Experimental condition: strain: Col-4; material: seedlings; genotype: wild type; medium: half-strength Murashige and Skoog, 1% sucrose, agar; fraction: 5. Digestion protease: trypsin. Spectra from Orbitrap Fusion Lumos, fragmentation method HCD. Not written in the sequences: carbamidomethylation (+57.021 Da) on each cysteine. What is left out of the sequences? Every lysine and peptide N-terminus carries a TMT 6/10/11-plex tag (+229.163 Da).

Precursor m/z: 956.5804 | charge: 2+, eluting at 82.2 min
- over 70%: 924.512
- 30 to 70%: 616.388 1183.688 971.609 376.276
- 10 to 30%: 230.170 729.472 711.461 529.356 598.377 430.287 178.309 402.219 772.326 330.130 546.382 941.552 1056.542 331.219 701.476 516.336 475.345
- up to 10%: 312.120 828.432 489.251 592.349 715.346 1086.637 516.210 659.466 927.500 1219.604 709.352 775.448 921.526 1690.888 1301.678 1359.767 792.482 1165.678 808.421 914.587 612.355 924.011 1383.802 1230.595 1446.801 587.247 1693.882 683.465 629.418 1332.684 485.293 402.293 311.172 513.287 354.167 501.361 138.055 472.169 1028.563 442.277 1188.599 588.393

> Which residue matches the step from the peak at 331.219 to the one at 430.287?
Gap: 99.068 | Match: valine (V) | Residue mass: 99.068

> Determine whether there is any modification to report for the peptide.
Yes. What should be reported: deamidation on N7.

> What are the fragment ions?
376.276 y1 +K
475.345 y2 +V
546.382 y3 +A
659.466 y4 +L
914.587 y7 +PSA
971.609 y8 +G
1086.637 y9 +N[+0.9840]
1183.688 y10 +P
592.349 y10++
1383.802 y12 +SI
331.219 b1 +T
430.287 b2 +V
529.356 b3 +V
616.388 b4 +S
729.472 b5 +I
941.552 b7 +PN[+0.9840]
1165.678 y10-H2O
598.377 b4-H2O
711.461 b5-H2O
402.293 a2
501.361 a3
588.393 a4
701.476 a5
230.170 tag ion

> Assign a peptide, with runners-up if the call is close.
1. TVVSIPN[+0.9840]GPSALAVK (prob. 0.99)

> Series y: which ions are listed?
y1, y2, y3, y4, y7, y8, y9, y10 and y12.

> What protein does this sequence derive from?
Fructose-bisphosphate aldolase 1, chloroplastic (FBA1, Q9SJU4), residues 189 to 203 (not unique: other genes encoding it, 3).

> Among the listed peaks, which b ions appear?
b1, b2, b3, b4, b5 and b7.